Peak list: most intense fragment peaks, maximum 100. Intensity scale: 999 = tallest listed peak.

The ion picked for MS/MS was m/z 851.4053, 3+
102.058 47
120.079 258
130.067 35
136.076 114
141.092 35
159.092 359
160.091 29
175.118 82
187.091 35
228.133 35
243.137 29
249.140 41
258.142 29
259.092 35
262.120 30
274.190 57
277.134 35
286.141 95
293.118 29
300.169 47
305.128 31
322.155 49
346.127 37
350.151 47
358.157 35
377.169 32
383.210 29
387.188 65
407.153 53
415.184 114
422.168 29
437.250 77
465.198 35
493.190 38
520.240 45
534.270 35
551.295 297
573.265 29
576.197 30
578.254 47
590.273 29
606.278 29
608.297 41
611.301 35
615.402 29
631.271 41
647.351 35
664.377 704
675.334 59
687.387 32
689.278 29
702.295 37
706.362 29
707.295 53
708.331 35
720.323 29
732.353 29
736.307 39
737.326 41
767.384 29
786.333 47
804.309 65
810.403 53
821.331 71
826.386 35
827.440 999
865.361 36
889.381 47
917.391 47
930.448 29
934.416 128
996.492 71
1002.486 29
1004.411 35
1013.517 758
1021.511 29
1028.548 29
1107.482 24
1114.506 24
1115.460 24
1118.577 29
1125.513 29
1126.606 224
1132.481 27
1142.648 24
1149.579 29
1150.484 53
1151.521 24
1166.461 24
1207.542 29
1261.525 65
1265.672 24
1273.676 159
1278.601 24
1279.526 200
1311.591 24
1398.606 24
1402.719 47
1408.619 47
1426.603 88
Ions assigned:
175.118	y(1)+ +R
274.190	y(2)+ +V
437.250	y(3)+ +Y
551.295	y(4)+ +N
664.377	y(5)+ +I
827.440	y(6)+ +Y
1013.517	y(7)+ +W
1126.606	y(8)+ +L
1273.676	y(9)+ +F
1402.719	y(10)+ +E
286.141	b(3)+ +GDL
415.184	b(4)+ +E
578.254	b(5)+ +Y
707.295	b(6)+ +E
821.331	b(7)+ +N
934.416	b(8)+ +L
1150.484	b(10)+ +SE
1279.526	b(11)+ +E
1426.603	b(12)+ +F
534.270	y(4)-NH3+
647.351	y(5)-NH3+
810.403	y(6)-NH3+
996.492	y(7)-NH3+
1125.513	y(17)-NH3++
689.278	b(6)-H2O+
804.309	b(7)-NH3+
917.391	b(8)-NH3+
1004.411	b(9)-NH3+
1132.481	b(10)-H2O+
1261.525	b(11)-H2O+
258.142	a(3)+
387.188	a(4)+
1398.606	a(12)+
228.133	internal-NL
259.092	internal-EE
300.169	internal-LW
322.155	internal-WY-CO
346.127	internal-SEE
350.151	internal-WY
520.240	internal-YENL
120.079	immonium F
136.076	immonium Y
159.092	immonium W
Ranking:
- GDLEYENLSEEFLWYINYVR | 0.99
Elemental formula: C119H166N26O37
Monoisotopic mass: 2551.1907 Da
Mass error: +1.3 ppm
Cleavages seen: 16 of 19
Source protein: Vitellogenin-1 (A0A1Z5LIL2)
Residues: 848-867
Measured neutral mass: 2551.194 Da
Order not fixed by the main ion series: G1-L3, S9-E10

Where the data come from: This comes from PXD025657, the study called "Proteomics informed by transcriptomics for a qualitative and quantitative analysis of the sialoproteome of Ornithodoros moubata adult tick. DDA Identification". The sample under study is from Ornithodoros moubata. Recorded for this sample: material: saliva; time: adult. Peptides were generated by digestion with trypsin. Source instrument: TripleTOF 6600.